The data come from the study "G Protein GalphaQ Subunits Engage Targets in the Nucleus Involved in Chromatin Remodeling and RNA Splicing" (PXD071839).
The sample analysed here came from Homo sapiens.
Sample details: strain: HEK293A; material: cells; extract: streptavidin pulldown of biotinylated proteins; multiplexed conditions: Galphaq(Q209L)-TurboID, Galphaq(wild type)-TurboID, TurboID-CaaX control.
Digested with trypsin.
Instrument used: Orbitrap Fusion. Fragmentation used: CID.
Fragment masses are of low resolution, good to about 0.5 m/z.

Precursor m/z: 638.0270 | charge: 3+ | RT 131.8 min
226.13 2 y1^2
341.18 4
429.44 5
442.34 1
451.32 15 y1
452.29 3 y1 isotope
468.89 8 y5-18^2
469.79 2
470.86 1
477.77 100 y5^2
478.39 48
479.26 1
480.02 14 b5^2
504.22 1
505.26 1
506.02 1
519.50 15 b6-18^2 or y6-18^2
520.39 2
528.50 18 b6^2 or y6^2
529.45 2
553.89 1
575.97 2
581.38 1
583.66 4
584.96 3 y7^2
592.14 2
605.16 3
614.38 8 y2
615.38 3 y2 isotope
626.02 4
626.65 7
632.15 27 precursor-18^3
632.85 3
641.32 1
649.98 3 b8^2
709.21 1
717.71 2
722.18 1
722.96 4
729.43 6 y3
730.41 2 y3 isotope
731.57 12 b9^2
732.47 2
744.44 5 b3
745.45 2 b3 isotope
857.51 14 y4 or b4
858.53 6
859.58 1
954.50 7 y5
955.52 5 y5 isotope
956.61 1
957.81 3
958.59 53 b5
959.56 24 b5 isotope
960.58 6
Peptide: [TMTpro]-YLYLTPQDYK[TMTpro]
Match probability: 0.99
Modifications: a TMTpro tag on the N-terminus and a TMTpro tag on K10
Precursor mass error: -2.5 ppm
Explained intensity: 74%
Backbone bonds with an ion: 5 of 9
Measured neutral mass: 1911.059 Da
Order not fixed by the main ion series: Y1-Y3, L4-T5, P6-Q7